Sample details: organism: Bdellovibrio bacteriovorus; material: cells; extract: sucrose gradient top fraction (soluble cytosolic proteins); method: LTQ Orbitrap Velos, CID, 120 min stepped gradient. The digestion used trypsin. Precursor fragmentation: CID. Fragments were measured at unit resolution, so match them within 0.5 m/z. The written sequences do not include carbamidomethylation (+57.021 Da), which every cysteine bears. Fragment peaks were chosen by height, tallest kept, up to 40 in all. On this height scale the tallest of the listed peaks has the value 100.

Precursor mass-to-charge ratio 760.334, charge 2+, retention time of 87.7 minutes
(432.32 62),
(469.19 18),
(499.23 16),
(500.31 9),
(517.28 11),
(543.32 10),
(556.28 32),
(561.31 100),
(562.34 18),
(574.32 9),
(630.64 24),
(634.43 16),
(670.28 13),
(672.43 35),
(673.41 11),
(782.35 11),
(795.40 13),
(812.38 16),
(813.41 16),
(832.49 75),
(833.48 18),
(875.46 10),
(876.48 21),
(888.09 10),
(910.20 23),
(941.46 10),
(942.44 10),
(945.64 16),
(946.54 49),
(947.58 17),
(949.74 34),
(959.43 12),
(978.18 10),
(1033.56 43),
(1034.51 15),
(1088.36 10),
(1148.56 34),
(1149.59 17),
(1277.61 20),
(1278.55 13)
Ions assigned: 432.32 y3, 561.31 y4, 832.49 y7, 946.54 y8, 1033.56 y9, 517.28 y9^2+, 1148.56 y10, 1277.61 y11, 574.32 b5, 959.43 b9, 543.32 y4-H2O, 672.43 y5-H2O, 469.19 b4-H2O, 556.28 b5-H2O, 670.28 b6-H2O, 812.38 b8-H2O, 813.41 b8-NH3, 941.46 b9-H2O, 562.34 y4 M+1, 833.48 y7 M+1, 947.58 y8 M+1, 1034.51 y9 M+1, 1149.59 y10 M+1, 1278.55 y11 M+1
Best match: ELEDSNAAEEWAR
Conf.: 99%
Modified residues: none | Elemental formula: C63H94N18O26 | Intensity explained: 73% | Bond coverage: 7 of 12 | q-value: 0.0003 | Observed mass: 1518.653 Da | Order not shown by the fragments: E1-L2, A7-E9, W11-R13